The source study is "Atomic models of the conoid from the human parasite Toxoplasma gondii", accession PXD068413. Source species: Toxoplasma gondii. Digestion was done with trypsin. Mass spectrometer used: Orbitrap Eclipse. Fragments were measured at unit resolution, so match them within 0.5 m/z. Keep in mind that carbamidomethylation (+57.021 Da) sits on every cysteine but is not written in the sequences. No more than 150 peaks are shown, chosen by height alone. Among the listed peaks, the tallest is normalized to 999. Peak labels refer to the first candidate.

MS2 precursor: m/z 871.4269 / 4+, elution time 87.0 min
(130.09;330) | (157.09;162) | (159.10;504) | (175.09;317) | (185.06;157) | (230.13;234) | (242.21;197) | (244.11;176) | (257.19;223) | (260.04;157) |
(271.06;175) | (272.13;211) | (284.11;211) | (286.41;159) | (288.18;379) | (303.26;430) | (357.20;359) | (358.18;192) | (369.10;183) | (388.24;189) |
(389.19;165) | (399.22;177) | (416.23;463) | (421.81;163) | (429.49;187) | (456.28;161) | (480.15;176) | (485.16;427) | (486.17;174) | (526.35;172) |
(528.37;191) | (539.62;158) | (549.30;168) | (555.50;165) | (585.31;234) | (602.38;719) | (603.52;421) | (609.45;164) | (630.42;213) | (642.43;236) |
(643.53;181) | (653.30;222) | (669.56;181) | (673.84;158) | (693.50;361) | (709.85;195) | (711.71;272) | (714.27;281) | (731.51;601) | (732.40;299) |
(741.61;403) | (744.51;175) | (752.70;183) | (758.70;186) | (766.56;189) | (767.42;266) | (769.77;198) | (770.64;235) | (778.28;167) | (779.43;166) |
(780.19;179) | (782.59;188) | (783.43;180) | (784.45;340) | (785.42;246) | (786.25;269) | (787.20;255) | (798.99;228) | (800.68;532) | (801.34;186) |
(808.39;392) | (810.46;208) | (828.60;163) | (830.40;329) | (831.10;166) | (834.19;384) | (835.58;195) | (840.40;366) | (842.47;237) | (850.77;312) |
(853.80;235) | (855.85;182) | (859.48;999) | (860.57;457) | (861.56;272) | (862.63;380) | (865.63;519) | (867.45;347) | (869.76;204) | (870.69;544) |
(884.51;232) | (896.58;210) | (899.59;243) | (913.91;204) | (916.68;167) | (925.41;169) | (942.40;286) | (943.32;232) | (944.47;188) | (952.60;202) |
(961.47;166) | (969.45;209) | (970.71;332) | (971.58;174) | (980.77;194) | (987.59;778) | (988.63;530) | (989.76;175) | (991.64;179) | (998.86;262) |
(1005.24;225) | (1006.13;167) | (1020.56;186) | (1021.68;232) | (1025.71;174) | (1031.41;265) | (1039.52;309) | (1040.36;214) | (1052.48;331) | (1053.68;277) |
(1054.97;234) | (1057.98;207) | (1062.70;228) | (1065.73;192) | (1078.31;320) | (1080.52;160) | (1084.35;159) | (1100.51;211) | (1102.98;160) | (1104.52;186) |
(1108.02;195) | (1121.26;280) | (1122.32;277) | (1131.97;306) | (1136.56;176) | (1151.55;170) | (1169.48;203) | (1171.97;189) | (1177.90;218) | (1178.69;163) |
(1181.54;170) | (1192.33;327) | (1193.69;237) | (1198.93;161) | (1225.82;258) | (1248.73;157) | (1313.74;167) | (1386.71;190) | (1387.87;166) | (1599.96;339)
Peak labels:
159.10,imm. W
175.09,y1
288.18,b2
303.26,y2
357.20,b3-H2O
416.23,y3
602.38,y4
630.42,a6
731.51,y5
732.40,y5 13C
800.68,b14++
842.47,y6-NH3
859.48,y6
860.57,y6 13C
987.59,y7
988.63,y7 13C
1100.51,y8
1192.33,b22++
1248.73,b23++
1386.71,y11
1387.87,y11 13C
1599.96,b14
ID: WTSPSVDQDVKDQLPEGLTGNDLQQEWLQR (0.99)
Chemical formula: C151H232N42O53
Error: +1.0 ppm
Backbone bonds with an ion: 11 of 29
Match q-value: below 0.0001
Species: Toxoplasma gondii
Order not shown by the fragments: W1-T2, S3-L14, P15-T19, G20-D22